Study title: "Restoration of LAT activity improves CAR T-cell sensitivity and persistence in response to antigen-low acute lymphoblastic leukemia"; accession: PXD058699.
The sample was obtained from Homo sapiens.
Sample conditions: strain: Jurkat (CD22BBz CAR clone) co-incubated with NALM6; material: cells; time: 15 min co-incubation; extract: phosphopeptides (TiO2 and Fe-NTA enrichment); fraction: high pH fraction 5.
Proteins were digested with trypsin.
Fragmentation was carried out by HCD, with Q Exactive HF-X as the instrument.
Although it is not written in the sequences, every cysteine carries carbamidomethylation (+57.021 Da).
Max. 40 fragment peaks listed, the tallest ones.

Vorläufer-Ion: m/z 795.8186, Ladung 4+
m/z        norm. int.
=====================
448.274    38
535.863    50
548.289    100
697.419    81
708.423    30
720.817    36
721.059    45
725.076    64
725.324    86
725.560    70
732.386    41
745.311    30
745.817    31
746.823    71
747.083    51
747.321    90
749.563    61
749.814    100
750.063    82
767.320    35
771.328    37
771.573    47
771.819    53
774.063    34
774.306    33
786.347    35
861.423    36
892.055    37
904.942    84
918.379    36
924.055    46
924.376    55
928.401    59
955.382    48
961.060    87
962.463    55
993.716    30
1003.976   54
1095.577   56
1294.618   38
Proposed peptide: S[Phospho]PQNDDHS[Phospho]DTDSEENRDNQQFLTTVK [tentative]; or S[Phospho]PQNDDHSDT[Phospho]DSEENRDNQQFLTTVK [speculative]
Too few site-determining ions to place the modification firmly.
Fragment annotation (best match): y15^2+ at 904.942, y16^2+ at 962.463, y17-18^2+ at 1003.976, parent-98^4+ M+2 at 771.819, parent-98^4+ M+1 at 771.573, y12^2+ at 732.386, y4 at 448.274, parent-98^4+ at 771.328, y14^2+ at 861.423, y6 at 708.423